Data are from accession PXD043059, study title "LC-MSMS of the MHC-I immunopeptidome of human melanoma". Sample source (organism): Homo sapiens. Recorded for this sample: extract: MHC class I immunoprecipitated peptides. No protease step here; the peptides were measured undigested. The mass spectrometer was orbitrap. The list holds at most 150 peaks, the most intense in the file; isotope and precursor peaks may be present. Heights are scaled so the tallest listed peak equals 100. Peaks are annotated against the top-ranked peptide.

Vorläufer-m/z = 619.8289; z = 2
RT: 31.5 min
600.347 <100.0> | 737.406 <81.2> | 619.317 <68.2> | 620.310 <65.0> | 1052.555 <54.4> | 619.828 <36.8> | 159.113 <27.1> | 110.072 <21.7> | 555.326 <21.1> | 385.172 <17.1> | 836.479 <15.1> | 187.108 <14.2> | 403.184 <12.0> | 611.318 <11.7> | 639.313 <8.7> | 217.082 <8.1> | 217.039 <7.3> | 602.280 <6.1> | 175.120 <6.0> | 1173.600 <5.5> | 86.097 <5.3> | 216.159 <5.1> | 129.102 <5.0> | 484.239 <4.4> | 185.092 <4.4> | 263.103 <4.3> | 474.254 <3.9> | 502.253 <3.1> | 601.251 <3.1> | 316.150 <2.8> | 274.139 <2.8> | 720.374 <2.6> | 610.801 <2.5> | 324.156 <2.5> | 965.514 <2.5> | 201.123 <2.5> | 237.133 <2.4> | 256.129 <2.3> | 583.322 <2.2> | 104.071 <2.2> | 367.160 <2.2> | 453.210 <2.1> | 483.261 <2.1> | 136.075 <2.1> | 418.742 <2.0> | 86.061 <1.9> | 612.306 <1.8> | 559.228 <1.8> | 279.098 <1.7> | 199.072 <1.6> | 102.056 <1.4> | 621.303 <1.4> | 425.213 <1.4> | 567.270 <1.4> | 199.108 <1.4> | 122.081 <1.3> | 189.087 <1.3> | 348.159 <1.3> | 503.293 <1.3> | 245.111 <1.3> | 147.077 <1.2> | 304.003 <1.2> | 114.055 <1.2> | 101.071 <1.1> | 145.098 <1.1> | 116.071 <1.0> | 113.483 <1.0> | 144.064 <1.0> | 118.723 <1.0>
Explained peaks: 147.077 y1 +Q, 503.293 y4 +SRL, 600.347 y5 +P, 737.406 y6 +H, 836.479 y7 +V, 418.742 y7 2+, 965.514 y8 +E, 483.261 y8 2+, 1052.555 y9 +S, 187.108 b2 +SV, 274.139 b3 +S, 403.184 b4 +E, 502.253 b5 +V, 639.313 b6 +H, 583.322 y5-NH3, 720.374 y6-NH3, 474.254 y8-H2O 2+, 256.129 b3-H2O, 385.172 b4-H2O, 484.239 b5-H2O, 159.113 a2, 611.318 precursor-NH3 2+, 619.828 precursor 2+, 185.092 internal PS, 189.087 internal SE-CO, 199.072 internal SE-H2O, 217.082 internal SE, 237.133 internal VH, 316.150 internal VSE, 453.210 internal SEVH, 86.097 imm. L/I, 101.071 imm. Q, 102.056 imm. E, 110.072 imm. H
Peptide matches:
1. SVSEVHPSRLQ: 0.99
Precursor mass error: +1.4 ppm; Intensity explained: 66%; Backbone bonds with an ion: 7 of 10; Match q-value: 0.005; From protein: Signal transducer and activator of transcription 1-alpha/beta (STAT1, P42224); Observed mass: 1237.643 Da